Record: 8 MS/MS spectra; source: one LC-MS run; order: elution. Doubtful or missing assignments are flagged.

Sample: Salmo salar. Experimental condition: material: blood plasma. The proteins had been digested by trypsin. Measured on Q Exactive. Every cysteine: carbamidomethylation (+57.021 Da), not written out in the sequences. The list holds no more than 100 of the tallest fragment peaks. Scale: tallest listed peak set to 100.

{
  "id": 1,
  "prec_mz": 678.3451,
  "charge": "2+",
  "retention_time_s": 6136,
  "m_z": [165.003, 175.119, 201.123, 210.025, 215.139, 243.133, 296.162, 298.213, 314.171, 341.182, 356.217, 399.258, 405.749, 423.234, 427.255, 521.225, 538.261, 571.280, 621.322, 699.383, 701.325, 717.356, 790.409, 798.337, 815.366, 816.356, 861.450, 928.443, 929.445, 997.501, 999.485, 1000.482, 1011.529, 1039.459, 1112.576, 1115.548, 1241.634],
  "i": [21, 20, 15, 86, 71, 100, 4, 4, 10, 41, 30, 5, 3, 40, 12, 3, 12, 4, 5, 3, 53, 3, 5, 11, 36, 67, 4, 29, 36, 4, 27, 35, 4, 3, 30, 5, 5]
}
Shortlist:
- LELAINYDFTR via the M+1 peak (55%)
- LELAIN[+0.9840]YDFTR (30%)
The 1 Da shift has two readings: isotope or deamidation.
Explained peaks, taking the likeliest candidate: 175.119 = y1, 215.139 = a2, 243.133 = b2, 296.162 = internal-ELA-18, 298.213 = internal-LAI, 314.171 = internal-ELA, 356.217 = b3, 399.258 = a4, 423.234 = y3, 427.255 = b4, 538.261 = y4, 701.325 = y5, 798.337 = y6-17, 815.366 = y6, 928.443 = y7, 929.445 = y7 M+1, 999.485 = y8, 1000.482 = y8 M+1, 1112.576 = y9

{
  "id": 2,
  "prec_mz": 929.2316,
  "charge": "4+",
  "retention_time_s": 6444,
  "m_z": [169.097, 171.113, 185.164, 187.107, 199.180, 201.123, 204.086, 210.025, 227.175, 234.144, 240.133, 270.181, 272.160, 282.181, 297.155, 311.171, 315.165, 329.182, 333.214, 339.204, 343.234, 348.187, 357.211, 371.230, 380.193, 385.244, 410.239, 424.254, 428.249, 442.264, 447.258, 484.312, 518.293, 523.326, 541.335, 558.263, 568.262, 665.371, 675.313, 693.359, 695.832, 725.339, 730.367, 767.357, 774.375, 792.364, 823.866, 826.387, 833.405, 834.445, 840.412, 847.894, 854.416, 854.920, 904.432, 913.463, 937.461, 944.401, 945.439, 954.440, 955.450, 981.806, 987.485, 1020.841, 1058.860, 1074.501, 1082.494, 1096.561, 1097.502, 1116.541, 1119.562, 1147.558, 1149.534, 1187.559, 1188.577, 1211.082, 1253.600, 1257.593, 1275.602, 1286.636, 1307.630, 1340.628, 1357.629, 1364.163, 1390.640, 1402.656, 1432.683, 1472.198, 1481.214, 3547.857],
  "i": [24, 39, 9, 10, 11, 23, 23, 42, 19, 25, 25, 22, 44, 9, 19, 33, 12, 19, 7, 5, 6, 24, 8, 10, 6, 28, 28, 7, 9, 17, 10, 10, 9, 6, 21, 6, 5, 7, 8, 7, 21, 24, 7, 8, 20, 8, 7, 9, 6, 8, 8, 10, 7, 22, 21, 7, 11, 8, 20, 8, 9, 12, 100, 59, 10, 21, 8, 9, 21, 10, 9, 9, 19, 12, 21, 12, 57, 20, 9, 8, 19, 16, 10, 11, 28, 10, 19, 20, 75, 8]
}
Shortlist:
- GIVSALIVPALEEEKNKDMATLHGVCGTNFAVNSK via the M+1 peak (75%)
- GIVSALIVPALEEEKN[+0.9840]KDMATLHGVCGTNFAVNSK (20%)
The 1 Da shift has two readings: isotope or deamidation.
Explained peaks, taking the likeliest candidate: 171.113 = b2, 234.144 = y2, 270.181 = b3, 272.160 = internal-SAL, 282.181 = internal-PAL, 339.204 = b4-18, 348.187 = y3, 357.211 = b4, 371.230 = internal-IVSA, 385.244 = internal-SALI, 410.239 = b5-18, 428.249 = b5, 447.258 = y4, 518.293 = y5, 523.326 = b6-18, 541.335 = b6, 665.371 = y6, 695.832 = y13^2, 937.461 = y9, 987.485 = y27^3, 1097.502 = y10, 1119.562 = y31^3, 1211.082 = y22^2, 1253.600 = y12, 1275.602 = y23^2, 1390.640 = y13, 1472.198 = y27-17^2

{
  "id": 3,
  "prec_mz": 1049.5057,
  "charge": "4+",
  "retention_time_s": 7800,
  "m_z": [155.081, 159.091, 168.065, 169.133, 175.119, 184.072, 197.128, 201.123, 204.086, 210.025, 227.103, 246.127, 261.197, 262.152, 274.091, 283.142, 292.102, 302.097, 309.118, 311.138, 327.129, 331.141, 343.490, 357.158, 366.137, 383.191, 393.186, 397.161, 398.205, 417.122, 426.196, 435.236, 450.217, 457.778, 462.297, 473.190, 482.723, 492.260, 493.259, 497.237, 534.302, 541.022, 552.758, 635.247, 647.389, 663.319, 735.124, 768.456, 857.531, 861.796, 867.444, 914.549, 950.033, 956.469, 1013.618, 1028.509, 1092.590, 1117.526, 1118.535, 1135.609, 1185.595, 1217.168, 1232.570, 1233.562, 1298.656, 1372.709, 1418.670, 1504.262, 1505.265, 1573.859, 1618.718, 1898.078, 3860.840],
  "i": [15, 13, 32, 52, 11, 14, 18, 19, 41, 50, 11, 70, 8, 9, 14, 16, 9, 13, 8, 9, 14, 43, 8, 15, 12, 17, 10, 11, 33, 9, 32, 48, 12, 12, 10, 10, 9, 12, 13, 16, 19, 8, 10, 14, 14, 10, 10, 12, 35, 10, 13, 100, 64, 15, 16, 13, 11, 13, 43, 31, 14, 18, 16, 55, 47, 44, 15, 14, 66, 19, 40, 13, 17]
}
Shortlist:
- DGGPVADDADCITYFYYSAVDPVKDTSSGLVGPLLVCKK via the M+2 peak (90%)
Explained peaks: 302.097 = internal-ADD, 309.118 = b4-18, 327.129 = b4, 383.191 = internal-PVAD, 398.205 = a5, 417.122 = internal-DDAD, 426.196 = b5, 435.236 = y3, 457.778 = y8^2, 497.237 = b6, 534.302 = y4, 647.389 = y5, 857.531 = y7, 914.549 = y8, 1013.618 = y9, 1135.609 = y22^2, 1217.168 = y23^2, 1504.262 = y27^2, 1573.859 = y15, 1898.078 = y18

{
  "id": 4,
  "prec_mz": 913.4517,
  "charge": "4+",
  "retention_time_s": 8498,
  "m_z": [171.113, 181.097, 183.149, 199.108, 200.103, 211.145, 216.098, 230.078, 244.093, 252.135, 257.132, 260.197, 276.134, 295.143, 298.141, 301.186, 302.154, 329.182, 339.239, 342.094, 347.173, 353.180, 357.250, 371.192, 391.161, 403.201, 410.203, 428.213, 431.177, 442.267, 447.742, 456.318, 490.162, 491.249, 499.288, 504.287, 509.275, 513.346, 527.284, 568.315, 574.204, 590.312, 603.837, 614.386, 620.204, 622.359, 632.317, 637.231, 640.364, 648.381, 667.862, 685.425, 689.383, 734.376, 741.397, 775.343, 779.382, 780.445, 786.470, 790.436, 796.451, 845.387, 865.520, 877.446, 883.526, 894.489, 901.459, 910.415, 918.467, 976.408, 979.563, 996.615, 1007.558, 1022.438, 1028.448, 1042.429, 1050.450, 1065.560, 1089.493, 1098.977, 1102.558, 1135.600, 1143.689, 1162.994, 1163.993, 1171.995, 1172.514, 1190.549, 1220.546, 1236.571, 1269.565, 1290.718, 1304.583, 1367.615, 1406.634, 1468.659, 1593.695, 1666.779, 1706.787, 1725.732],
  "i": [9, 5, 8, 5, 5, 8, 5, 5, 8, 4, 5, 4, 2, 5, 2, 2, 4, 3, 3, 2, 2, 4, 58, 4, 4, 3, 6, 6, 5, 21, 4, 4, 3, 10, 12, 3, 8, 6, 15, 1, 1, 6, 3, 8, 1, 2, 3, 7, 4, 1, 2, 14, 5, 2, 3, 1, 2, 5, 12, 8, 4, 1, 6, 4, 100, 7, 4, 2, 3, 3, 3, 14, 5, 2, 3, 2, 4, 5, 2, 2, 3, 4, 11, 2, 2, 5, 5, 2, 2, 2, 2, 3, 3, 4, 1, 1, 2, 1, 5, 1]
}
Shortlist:
- GLMTNTDNEVFAHYIFM[+15.9949]DN[+0.9840]KFFLPTATGVPLK via the M+2 peak (55%)
- GLMTNTDNEVFAHYIFM[+15.9949]DNKFFLPTATGVPLK via the M+3 peak (30%)
The 1 Da shift has two readings: isotope or deamidation.
Explained peaks, taking the likeliest candidate: 171.113 = b2, 181.097 = internal-PT-18, 183.149 = internal-LP-28, 199.108 = internal-PT, 211.145 = internal-LP, 216.098 = internal-TN, 230.078 = internal-DN, 244.093 = internal-NE, 260.197 = y2, 295.143 = internal-FF, 302.154 = b3, 329.182 = internal-ATGV, 339.239 = y3-18, 357.250 = y3, 371.192 = internal-PTAT, 403.201 = b4, 428.213 = internal-PTATG, 442.267 = y9^2, 456.318 = y4, 527.284 = internal-PTATGV, 614.386 = y6, 685.425 = y7, 786.470 = y8, 845.387 = b15-17^2, 865.520 = y9-18, 883.526 = y9, 976.408 = b9, 996.615 = y10, 1143.689 = y11, 1593.695 = b14, 1706.787 = b15

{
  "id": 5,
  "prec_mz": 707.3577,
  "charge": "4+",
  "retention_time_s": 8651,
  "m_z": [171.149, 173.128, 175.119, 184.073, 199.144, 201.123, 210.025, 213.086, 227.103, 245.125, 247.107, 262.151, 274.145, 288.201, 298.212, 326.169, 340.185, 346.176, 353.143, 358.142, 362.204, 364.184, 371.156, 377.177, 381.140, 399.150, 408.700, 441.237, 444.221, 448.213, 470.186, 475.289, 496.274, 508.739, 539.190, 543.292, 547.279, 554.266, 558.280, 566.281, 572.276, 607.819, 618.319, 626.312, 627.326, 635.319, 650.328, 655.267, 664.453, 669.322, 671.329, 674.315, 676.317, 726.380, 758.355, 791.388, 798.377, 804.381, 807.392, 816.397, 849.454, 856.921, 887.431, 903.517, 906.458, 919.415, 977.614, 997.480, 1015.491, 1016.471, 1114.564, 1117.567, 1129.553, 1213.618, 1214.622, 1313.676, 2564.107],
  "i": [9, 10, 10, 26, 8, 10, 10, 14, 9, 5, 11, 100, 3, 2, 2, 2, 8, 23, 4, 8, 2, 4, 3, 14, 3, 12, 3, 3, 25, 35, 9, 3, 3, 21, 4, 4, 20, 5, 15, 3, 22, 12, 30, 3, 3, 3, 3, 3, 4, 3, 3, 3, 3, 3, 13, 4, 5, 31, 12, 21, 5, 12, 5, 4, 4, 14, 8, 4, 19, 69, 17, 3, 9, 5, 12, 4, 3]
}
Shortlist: no confident match

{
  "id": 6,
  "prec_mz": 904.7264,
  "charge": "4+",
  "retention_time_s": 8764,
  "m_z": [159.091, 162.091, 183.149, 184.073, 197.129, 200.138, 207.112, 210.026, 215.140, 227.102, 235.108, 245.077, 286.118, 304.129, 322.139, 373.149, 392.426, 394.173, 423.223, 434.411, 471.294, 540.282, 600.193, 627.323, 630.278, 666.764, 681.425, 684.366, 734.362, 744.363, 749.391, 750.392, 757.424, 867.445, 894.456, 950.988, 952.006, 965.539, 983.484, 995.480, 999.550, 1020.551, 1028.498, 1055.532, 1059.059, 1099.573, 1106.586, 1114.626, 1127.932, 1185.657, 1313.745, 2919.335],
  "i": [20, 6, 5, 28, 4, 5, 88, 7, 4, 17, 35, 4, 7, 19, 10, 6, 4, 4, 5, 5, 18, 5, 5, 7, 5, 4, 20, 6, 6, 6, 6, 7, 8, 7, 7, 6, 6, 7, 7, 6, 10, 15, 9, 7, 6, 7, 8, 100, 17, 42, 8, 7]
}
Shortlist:
- SFSSFSALRPFLM[+15.9949]ILWSDQAKAPLFVGRVTEP via the M+2 peak (85%)
Explained peaks: 159.091 = Imm-W, 200.138 = internal-AK, 207.112 = a2, 227.102 = y2-18, 235.108 = b2, 304.129 = b3-18, 322.139 = b3, 744.363 = b13^2, 757.424 = y7, 950.988 = y17^2, 983.484 = b9, 999.550 = y9-18, 1114.626 = y10, 1185.657 = y11, 1313.745 = y12

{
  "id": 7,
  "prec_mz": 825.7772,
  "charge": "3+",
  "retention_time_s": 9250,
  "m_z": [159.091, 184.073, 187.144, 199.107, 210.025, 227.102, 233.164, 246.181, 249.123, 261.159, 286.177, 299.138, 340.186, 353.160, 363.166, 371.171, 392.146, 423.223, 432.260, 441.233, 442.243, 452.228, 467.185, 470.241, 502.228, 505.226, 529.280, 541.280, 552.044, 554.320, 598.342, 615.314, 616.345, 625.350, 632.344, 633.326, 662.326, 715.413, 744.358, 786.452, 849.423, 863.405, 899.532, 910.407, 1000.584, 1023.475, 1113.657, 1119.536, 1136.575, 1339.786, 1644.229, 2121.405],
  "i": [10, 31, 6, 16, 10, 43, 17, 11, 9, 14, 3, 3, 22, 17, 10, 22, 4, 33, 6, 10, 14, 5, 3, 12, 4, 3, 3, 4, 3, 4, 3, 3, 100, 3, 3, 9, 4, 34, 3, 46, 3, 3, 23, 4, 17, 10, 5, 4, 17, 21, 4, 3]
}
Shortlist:
- LFEN[+0.9840]GVTFNIPELTLAVPSWVK (95%)
Explained peaks: 159.091 = Imm-W, 199.107 = internal-PE-28, 227.102 = internal-PE, 233.164 = a2, 246.181 = y2, 249.123 = internal-TF, 261.159 = b2, 286.177 = internal-TLA, 340.186 = internal-IPE, 353.160 = internal-PSW-18, 363.166 = internal-TFN, 371.171 = internal-PSW, 392.146 = internal-FEN[+0.9840], 432.260 = y3, 441.233 = internal-PELT, 470.241 = internal-VPSW, 505.226 = b4, 554.320 = internal-PELTL, 598.342 = y5-18, 616.345 = y5, 715.413 = y6, 744.358 = b7-18, 786.452 = y7, 899.532 = y8, 1000.584 = y9, 1023.475 = b9, 1113.657 = y10, 1119.536 = b10-17, 1136.575 = b10

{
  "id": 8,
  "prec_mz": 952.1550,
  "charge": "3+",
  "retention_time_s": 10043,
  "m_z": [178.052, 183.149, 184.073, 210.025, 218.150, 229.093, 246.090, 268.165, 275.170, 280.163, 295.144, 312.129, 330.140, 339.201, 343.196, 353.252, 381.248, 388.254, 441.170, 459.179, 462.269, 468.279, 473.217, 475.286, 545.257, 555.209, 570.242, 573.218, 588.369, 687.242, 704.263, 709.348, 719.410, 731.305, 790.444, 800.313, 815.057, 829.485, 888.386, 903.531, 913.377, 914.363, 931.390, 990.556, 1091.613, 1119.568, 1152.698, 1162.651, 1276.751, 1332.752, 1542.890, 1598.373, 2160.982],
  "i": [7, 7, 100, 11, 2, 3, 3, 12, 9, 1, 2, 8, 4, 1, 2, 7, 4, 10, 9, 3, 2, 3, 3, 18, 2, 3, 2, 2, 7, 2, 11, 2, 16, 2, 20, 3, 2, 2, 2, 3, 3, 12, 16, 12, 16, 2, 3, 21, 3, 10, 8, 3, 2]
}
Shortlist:
- [+43.0058]-ANTENMNIFFSPLGIATSLAMLSLGAK (85%)
Explained peaks: 218.150 = y2, 229.093 = b2, 246.090 = internal-NM, 268.165 = internal-PLG, 275.170 = y3, 295.144 = internal-FF, 312.129 = b3-18, 330.140 = b3, 343.196 = internal-GIAT, 381.248 = internal-PLGI, 388.254 = y4, 441.170 = b4-18, 459.179 = b4, 473.217 = internal-NMNI, 475.286 = y5, 555.209 = b5-18, 573.218 = b5, 588.369 = y6, 687.242 = b6-17, 704.263 = b6, 719.410 = y7, 790.444 = y8, 903.531 = y9, 913.377 = b8-18, 914.363 = b8-17, 931.390 = b8, 990.556 = y10, 1091.613 = y11, 1162.651 = y12, 1332.752 = y14, 1542.890 = y16